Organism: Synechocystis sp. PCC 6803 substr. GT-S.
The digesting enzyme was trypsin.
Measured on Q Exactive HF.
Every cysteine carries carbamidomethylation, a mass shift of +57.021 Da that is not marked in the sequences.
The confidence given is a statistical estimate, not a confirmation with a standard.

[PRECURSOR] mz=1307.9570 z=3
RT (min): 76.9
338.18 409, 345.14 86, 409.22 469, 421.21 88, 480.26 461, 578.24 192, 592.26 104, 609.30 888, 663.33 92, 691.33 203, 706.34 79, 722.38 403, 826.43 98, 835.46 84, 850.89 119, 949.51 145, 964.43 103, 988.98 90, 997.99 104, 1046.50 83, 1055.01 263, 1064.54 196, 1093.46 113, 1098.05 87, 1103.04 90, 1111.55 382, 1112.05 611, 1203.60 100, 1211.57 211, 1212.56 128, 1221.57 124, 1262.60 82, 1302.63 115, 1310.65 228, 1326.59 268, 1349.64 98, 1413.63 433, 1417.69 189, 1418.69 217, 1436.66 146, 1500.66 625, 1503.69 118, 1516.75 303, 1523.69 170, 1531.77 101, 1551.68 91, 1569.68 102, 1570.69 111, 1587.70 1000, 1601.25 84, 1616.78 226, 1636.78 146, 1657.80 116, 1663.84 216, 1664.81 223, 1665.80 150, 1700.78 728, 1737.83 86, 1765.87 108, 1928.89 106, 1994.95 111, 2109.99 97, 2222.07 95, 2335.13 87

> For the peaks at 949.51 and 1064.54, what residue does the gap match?
The spacing of 115.03 matches aspartate (D), whose residue mass is 115.03.

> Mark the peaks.
ion	m/z
y14	1587.70
y5	609.30
y15	1700.78
y13	1500.66
b20++ 13C	1112.05
y3	409.22
y4	480.26
y12	1413.63
y2	338.18
y6	722.38
b20++	1111.55
b14	1516.75
y11	1326.59
b19++	1055.01
b13 13C	1418.69
b15	1663.84
y10	1211.57
b6	691.33
y9	1064.54
b5	578.24
b13	1417.69
y14-CH4SO	1523.69
y13-CH4SO	1436.66
y15-CH4SO	1636.78
y8	949.51
b11	1221.57
y15++	850.89
y23++	1302.63
b10	1093.46
b18	1994.95
y14-NH3	1570.69
y5-NH3	592.26
b18++	997.99
b9	964.43
y14-H2O	1569.68
y12-CH4SO	1349.64
b20	2222.07
a6	663.33
b18-H2O++	988.98
b20-NH3++	1103.04
int(TEN)	345.14
y7	835.46
b19-NH3++	1046.50
y11-CH4SO	1262.60

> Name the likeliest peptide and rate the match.
VEGYEIGSEEKPVVFTTENILSSSDM[Oxidation]DNLIEAAYR - very strong

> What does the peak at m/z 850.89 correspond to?
m/z: 850.89 | Ion: y15++ | Description: the last 15 residues (LSSSDMDNLIEAAYR), charge 2+

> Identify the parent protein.
Phycobilisome rod-core linker polypeptide CpcG (cpcG, P73093), residues 17 to 51.

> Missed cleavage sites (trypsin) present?
No.

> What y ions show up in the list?
y2, y3, y4, y5, y6, y7, y8, y9, y10, y11, y12, y13, y14, y15 and y23.